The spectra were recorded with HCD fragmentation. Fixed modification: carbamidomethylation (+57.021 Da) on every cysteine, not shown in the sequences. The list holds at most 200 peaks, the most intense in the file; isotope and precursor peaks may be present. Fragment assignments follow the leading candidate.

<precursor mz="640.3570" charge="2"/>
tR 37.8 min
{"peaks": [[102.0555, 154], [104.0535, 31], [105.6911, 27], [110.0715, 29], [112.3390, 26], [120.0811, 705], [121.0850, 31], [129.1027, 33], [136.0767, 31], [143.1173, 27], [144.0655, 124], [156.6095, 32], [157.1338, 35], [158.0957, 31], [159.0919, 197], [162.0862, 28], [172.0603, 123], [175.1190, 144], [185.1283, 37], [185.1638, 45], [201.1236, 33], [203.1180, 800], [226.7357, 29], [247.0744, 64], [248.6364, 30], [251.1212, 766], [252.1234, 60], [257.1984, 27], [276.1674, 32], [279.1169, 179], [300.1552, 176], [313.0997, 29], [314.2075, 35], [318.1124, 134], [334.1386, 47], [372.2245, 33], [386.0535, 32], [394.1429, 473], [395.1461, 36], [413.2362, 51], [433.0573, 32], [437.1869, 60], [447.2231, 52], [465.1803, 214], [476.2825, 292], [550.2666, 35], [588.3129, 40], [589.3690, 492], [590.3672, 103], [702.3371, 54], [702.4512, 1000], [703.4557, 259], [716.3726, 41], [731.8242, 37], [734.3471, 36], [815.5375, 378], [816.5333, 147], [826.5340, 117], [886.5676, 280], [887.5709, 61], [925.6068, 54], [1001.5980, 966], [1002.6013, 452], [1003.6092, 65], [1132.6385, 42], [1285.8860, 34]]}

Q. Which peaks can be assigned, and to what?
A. 702.4512 (y6); 1001.5980 (y9); 251.1212 (a2); 120.0811 (immonium F); 589.3690 (y5); 394.1429 (b3); 1002.6013 (y9 13C); 815.5375 (y7); 476.2825 (y4); 886.5676 (y8); 703.4557 (y6 13C); 465.1803 (b4); 279.1169 (b2); 300.1552 (internal DAI); 175.1190 (y1); 318.1124 (internal MDA); 590.3672 (y5 13C); 1003.6092 (y9 13C2); 247.0744 (internal MD); 887.5709 (y8 13C); 437.1869 (a4); 252.1234 (a2 13C); 413.2362 (internal DAIL); 1132.6385 (y10); 185.1283 (internal AI); 395.1461 (b3 13C); 157.1338 (internal AI-CO); 314.2075 (internal LLS); 201.1236 (internal LS); 372.2245 (y3-NH3); 276.1674 (y2); 104.0535 (immonium M); 121.0850 (immonium F 13C)

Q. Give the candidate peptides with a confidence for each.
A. FMDAILLSLTR (confident, 99%)

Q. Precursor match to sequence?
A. That is an error of -0.9 ppm, since the calculated m/z is 640.3576.

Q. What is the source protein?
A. Protein O-glucosyltransferase 2 (POGLUT2, Q6UW63), residues 213 to 223.

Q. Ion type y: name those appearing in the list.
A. y1, y2, y4, y5, y6, y7, y8, y9 and y10.